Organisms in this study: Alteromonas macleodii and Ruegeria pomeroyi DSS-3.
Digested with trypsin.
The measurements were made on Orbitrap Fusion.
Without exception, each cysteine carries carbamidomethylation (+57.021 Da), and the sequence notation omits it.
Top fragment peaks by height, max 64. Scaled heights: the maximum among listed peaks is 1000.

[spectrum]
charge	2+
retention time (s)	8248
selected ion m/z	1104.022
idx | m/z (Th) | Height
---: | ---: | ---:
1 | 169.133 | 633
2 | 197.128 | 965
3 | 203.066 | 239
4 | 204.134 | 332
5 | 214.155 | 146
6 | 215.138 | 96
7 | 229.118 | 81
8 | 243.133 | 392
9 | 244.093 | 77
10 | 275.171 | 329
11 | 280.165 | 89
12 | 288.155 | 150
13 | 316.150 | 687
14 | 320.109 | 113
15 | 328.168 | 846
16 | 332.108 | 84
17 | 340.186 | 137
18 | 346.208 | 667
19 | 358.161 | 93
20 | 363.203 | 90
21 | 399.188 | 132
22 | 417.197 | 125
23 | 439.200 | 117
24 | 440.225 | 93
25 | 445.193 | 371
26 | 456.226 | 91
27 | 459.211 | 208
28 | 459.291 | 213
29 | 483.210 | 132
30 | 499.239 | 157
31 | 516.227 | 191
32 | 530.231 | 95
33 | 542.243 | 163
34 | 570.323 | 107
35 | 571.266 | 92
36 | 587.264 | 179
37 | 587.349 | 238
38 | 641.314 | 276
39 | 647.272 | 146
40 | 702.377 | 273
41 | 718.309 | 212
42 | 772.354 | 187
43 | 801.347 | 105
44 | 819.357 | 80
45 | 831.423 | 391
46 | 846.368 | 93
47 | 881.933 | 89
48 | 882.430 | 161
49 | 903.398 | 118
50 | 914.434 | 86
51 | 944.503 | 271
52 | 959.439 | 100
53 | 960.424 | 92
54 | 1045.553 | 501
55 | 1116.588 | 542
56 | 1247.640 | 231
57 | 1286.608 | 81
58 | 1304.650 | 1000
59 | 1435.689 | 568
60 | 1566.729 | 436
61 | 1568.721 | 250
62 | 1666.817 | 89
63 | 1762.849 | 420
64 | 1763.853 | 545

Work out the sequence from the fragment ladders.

Precursor at m/z 1104.022 and 2+, hence neutral mass 2206.029 Da.

Stepping through the y ions from the C-terminus, beginning from water plus a proton (19.018):
y2 204.134: +185.116 = a gap (could be G + K, in either order)
y3 275.171: +71.037 = A
y4 346.208: +71.037 = A
y5 459.291: +113.083 = L/I
y6 587.349: +128.058 = Q
y7 702.377: +115.028 = D
y8 831.423: +129.046 = E
y9 944.503: +113.080 = L/I
y10 1045.553: +101.050 = T
y11 1116.588: +71.035 = A
y13 1304.650: +188.062 = a gap (could be G + M, or S + T, in either order)
y14 1435.689: +131.039 = M
y15 1566.729: +131.040 = M
y17 1762.849: +196.120 = a gap (could be P + V, in either order)
From the last y ion to the whole peptide (MH+): 444.19 = a gap of unknown composition

b-ion ladder, read starting at the N-terminus, from a single proton (1.007):
b2 203.066: +202.059 = a gap (could be A + M, or D + S, in either order)
b3 316.150: +113.084 = L/I
b4 445.193: +129.043 = E
b5 542.243: +97.050 = P
b6 641.314: +99.071 = V
b7 772.354: +131.040 = M
b8 903.398: +131.044 = M
b9 960.424: +57.026 = G

Given the precursor mass, the b ion at 960.424 and the y ion at 1116.588 break bonds that are 131.03 apart: M

From these steps alone: [gap 202.059]LEPVMMGMATLEDQLAA[gap 185.116]. Any L could be I.

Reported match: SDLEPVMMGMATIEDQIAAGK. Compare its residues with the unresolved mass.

202.059 Da is SD, whose residues add up to 202.059.
185.116 Da is GK, whose residues add up to 185.116.
The whole peptide comes to 2206.032 Da, against 2206.029 measured.

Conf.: near certain, 99%
Peak annotations:
mz,ion
169.133,internal PV-CO
197.128,internal PV
203.066,b2
204.134,y2
215.138,internal TI
229.118,internal DL
243.133,internal LE
244.093,internal DQ
275.171,y3
288.155,a3
316.150,b3
320.109,internal MMG
328.168,internal PVM
340.186,internal LEP
346.208,y4
358.161,internal DLE
417.197,a4
445.193,b4
459.211,internal PVMM
459.291,y5
516.227,internal PVMMG
542.243,b5
570.323,y6-NH3
587.349,y6
641.314,b6
647.272,internal PVMMGM
702.377,y7
772.354,b7
831.423,y8
881.933,y17++
882.430,y17++ 13C
903.398,b8
944.503,y9
960.424,b9
1045.553,y10
1116.588,y11
1304.650,y13
1435.689,y14
1566.729,y15
1762.849,y17
1763.853,y17 13C